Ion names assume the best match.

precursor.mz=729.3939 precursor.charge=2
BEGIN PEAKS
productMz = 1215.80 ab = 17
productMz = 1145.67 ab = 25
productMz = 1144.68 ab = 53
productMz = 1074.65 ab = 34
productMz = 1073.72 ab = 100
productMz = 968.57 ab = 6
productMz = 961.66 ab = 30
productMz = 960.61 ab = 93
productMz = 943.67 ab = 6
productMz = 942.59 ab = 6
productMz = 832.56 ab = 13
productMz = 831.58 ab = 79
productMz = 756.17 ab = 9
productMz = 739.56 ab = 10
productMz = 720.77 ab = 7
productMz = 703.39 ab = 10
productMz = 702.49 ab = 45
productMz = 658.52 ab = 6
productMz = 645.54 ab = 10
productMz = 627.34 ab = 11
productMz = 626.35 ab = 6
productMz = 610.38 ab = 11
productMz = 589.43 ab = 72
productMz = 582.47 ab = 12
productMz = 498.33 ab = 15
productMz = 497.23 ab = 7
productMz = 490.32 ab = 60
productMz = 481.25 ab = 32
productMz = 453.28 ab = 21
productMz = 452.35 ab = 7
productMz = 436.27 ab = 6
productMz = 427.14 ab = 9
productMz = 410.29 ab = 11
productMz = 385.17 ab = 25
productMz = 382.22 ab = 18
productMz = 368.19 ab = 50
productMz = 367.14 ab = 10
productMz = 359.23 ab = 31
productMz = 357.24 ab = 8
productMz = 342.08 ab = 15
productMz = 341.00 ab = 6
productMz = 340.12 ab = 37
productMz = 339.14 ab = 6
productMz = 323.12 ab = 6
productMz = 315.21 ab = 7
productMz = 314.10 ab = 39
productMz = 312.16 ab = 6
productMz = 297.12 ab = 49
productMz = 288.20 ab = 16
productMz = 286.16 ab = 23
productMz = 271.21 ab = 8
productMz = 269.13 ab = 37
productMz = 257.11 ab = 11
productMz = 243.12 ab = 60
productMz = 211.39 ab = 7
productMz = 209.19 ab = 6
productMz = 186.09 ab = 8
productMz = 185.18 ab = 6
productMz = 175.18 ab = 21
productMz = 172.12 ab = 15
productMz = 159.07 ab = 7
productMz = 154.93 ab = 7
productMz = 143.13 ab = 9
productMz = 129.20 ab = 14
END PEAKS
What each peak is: 129.20 (b2) | 175.18 (y1) | 243.12 (b3) | 271.21 (y2-NH3) | 286.16 (a4) | 288.20 (y2) | 297.12 (b4-NH3) | 314.10 (b4) | 357.24 (a5) | 359.23 (y3) | 367.14 (b5-H2O) | 368.19 (b5-NH3) | 385.17 (b5) | 481.25 (b6-NH3 or y8(2+)) | 490.32 (y4) | 498.33 (b6) | 589.43 (y5) | 610.38 (b7-NH3) | 627.34 (b7) | 702.49 (y6) | 703.39 (y6 iso1) | 831.58 (y7) | 832.56 (y7 iso1) | 942.59 (y8-H2O) | 960.61 (y8) | 961.66 (y8 iso1) | 968.57 (b10) | 1073.72 (y9) | 1074.65 (y9 iso1) | 1144.68 (y10) | 1145.67 (y10 iso1) | 1215.80 (y11)
Call: AGNAALEEIVMAIR
Probability: 0.99
PTMs: none
Formula: C62H108N18O20S
Monoisotopic mass: 1456.7708 Da
Precursor mass error: +1.7 ppm
Share of listed intensity explained: 76%
Protein's organism: Methylorubrum extorquens
Neutral mass: 1456.773 Da
Stretches of unproven order: A1-G2

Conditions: Organism: Methylorubrum extorquens PA1. Experimental condition: strain: PA1; material: bacterial cells. Peptides were generated by digestion with trypsin. How were the spectra acquired? On Orbitrap Fusion, using HCD. Fragments were measured at unit resolution, so match them within 0.5 m/z.